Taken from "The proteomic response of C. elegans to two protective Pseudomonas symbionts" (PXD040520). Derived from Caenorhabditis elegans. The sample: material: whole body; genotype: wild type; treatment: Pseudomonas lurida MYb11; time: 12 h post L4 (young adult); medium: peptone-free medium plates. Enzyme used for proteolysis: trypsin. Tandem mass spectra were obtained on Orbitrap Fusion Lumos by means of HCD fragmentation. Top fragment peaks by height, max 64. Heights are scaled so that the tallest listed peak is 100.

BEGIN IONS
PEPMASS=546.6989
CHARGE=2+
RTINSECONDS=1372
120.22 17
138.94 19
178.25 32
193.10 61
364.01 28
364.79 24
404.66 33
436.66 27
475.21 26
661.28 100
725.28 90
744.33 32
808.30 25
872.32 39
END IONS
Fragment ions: y6 at 725.28, y7 at 872.32, y7^2+ at 436.66, y6-CH4SO at 661.28, a2 at 193.10
Putative IDs:
1. GYM(ox)GEC(cam)GM(ox)R [90%]
PTMs: oxidation on M3, carbamidomethylation on C6 and oxidation on M8; Theoretical neutral mass: 1091.3834 Da; Matched intensity: 57%; Backbone bonds with an ion: 2 of 8; Neutral mass: 1091.383 Da